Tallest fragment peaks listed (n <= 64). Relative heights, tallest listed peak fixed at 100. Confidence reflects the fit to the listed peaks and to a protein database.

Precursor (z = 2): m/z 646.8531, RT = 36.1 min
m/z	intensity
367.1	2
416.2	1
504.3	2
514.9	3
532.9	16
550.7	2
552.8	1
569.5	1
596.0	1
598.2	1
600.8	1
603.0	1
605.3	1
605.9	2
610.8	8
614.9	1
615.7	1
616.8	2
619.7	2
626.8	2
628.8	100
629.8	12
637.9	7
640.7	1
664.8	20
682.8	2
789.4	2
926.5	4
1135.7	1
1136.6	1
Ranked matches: {"(+229.16)-HHSQLQGTR": "about even"}
Fragment matches:
367.1	b1+
550.7	b8-H2O++
637.9	precursor-H2O++
926.5	y8+

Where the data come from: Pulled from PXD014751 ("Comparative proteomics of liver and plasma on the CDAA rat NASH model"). Source organism: Rattus norvegicus. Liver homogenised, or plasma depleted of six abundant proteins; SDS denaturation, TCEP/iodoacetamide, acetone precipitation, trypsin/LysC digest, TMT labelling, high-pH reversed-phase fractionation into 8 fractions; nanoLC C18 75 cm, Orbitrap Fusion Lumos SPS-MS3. Sample details: strain: Han Wistar (RjHan:WI); time: 12 weeks on diet; diet: CDAA and CSAA animals mixed in one TMT plex. The peptides result from digestion with trypsin. Acquisition details: instrument Orbitrap Fusion Lumos, fragmentation CID. Fragment tolerance: 0.5 m/z.